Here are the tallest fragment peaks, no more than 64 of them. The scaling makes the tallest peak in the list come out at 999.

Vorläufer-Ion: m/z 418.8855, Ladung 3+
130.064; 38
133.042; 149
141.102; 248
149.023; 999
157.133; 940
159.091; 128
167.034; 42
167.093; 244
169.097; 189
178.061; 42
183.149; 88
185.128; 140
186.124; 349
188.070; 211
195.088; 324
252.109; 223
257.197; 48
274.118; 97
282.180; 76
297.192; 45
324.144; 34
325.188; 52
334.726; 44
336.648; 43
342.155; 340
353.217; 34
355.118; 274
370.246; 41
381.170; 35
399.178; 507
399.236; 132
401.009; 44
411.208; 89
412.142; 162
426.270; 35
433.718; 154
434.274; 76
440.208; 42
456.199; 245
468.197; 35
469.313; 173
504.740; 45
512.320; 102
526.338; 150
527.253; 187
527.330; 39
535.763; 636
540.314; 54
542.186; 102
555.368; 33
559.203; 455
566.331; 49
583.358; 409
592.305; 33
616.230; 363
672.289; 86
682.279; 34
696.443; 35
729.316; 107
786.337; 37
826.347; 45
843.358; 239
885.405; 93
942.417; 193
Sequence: AIK(cam)VNLC(cam)GHW - probable, 90%
Chemical formula: C56H87N17O14S | Theoretical neutral mass: 1253.6339 Da | Error: +0.6 ppm | Matched intensity: 53% | Bond coverage: 8 of 9 | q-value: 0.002 | Protein: ADAMTS-like protein 2 (Adamtsl2, Q7TSK7) | Residues: 933-942 | Organism: Mus musculus | Order taken from the database: H9-W10
Fragment ions:
C(cam) immonium: 133.042
a2: 157.133
W immonium: 159.091
int GH-CO: 167.093
b2: 185.128
int GH: 195.088
y2-H2O: 324.144
y5 2+: 336.648
y2: 342.155
b3-NH3: 353.217
int C(cam)GH: 355.118
b3: 370.246
y3-H2O: 381.170
y3: 399.178
int K(cam)VN: 399.236
b4: 469.313
int IK(cam)VN: 512.320
y8-NH3 2+: 527.253
y8 2+: 535.763
y4: 559.203
b5-NH3: 566.331
b5: 583.358
y9 2+: 592.305
y5: 672.289
b6: 696.443
y6: 786.337
y7: 885.405

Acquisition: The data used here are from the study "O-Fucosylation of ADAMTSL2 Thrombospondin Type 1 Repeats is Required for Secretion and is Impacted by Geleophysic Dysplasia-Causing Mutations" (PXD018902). Sample species: Mus musculus. The study maps glycan modifications on the thrombospondin type 1 repeats of ADAMTSL2, including O-fucosylation, glucose-fucose elongation, C-mannosylation and N-glycosylation. Recombinant mouse ADAMTSL2 (wild type or the geleophysic dysplasia mutant S641L) was expressed in HEK293T cells, purified and digested with trypsin or chymotrypsin for glycopeptide mass spectrometry. Sample conditions: strain: HEK293T (expression host); material: purified recombinant ADAMTSL2-Myc-6xHis protein. Proteins were digested with chymotrypsin. For these measurements the instrument was Q Exactive and fragmentation was done by HCD.